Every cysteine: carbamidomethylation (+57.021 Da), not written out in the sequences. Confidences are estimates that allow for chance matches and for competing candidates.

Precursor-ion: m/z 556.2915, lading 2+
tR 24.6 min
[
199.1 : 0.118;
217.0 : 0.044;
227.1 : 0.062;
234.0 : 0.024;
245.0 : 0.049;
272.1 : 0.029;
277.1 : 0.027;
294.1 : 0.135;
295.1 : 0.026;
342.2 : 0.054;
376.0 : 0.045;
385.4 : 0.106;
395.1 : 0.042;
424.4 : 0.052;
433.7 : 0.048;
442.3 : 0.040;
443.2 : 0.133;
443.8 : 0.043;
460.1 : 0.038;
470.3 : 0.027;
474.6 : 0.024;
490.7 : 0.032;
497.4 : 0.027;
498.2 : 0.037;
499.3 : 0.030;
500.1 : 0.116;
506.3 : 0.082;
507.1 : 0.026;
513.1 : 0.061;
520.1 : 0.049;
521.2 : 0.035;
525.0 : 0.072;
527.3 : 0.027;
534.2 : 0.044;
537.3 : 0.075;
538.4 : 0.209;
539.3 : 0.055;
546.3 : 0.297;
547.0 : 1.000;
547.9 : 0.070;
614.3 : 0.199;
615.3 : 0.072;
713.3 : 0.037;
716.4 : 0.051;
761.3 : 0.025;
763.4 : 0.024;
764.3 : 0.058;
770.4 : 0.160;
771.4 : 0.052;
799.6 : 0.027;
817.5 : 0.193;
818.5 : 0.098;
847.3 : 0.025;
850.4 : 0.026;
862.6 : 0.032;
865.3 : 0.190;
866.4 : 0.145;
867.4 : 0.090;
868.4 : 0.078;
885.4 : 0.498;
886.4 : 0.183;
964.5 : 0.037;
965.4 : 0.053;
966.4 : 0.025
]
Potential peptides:
1) IIDGVTHNDK (high)
Monoisotopic mass: 1110.5669 Da
Precursor mass error: +1.4 ppm
Intensity explained: 46%
Bonds covered: 7 of 9
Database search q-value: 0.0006
Protein match: Probable endonuclease 4 (nfo, A0A7W0BXE7)
Species: Thermaerobacillus caldiproteolyticus
Order not shown by the fragments: H7-N8
Peak assignments: {"199.1": "a2", "342.2": "b3", "443.2": "y8^2", "470.3": "a5", "498.2": "b5", "513.1": "y4", "547.0": "precursor-H2O^2", "614.3": "y5", "615.3": "y5 M+1", "713.3": "y6", "770.4": "y7", "771.4": "y7 M+1", "850.4": "b8", "885.4": "y8", "886.4": "y8 M+1", "965.4": "b9", "966.4": "b9 M+1"}

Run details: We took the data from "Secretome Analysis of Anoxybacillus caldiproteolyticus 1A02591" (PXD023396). The sample under study is from Thermaerobacillus caldiproteolyticus. Secreted proteases of a thermophilic deep-sea hydrothermal vent bacterium were surveyed to understand its role in organic nitrogen degradation. The strain was grown in casein medium and the culture supernatant proteome was analysed in a single run. Experimental condition: strain: 1A02591; material: culture supernatant (secretome); medium: casein medium (0.3% casein, 0.2% yeast extract, artificial seawater, pH 7.5); time: 12 h growth at 55°C; extract: TCA/acetone precipitated proteins, trypsin digest; genome: JAEILW000000000. The peptides come from proteins digested with trypsin. Fragmentation by CID; spectra measured on LTQ Orbitrap Elite. The fragment scans are low resolution (about ±0.5 m/z).